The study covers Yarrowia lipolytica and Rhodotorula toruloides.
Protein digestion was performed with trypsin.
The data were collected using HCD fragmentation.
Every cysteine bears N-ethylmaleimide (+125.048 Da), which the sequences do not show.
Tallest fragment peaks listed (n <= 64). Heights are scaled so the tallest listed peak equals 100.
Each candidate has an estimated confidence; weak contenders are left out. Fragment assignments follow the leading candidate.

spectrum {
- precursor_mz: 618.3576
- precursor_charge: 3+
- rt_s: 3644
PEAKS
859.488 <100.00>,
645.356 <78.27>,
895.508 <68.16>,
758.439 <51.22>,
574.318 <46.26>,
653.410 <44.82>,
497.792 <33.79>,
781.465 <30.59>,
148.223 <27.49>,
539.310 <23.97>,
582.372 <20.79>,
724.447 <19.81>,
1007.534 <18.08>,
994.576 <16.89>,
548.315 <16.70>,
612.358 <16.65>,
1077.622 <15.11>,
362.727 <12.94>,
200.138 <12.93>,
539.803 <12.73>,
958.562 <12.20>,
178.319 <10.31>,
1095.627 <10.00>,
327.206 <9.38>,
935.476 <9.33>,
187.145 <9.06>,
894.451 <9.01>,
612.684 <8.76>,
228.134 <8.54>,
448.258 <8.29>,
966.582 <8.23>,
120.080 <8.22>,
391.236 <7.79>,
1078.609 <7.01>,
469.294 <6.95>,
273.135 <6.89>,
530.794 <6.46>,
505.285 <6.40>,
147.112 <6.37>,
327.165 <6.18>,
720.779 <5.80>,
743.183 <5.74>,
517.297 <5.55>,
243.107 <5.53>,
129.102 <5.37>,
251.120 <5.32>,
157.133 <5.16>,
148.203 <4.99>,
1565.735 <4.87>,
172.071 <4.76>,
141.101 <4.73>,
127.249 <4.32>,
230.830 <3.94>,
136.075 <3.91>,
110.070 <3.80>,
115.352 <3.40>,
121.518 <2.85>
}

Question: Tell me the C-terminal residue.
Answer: The residue is lysine (K).

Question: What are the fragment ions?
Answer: y1+ +K at 147.112 | y4+ +LQE at 517.297 | y5+ +G at 574.318 | y6+ +A at 645.356 | y7+ +I at 758.439 | y8+ +T at 859.488 | y9+ +V at 958.562 | b5+ at 582.372 | b6+ +A at 653.410 | b6++ at 327.206 | b7+ +A at 724.447 | b7++ at 362.727 | b8+ +G at 781.465 | b8++ at 391.236 | b9+ +N at 895.508 | b9++ at 448.258 | b10+ +V at 994.576 | b10++ at 497.792 | b11+ +T at 1095.627 | b11++ at 548.315 | y1-H2O+ at 129.102 | b11-H2O+ at 1077.622 | b11-NH3+ at 1078.609 | b11-H2O++ at 539.310 | b11-NH3++ at 539.803 | a10+ at 966.582 | p-H2O+++ at 612.358 | p-NH3+++ at 612.684 | int(GN) at 172.071 | int(AGN) at 243.107

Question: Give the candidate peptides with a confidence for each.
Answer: RQALLAAGNVTIAGLQEK (prob. 99%)

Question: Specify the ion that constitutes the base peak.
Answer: The ion y8+ accounts for m/z 859.488: the last 8 residues (TIAGLQEK), charge 1+.

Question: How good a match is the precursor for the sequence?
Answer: Since the calculated m/z is 618.3583, the error works out to -1.1 ppm.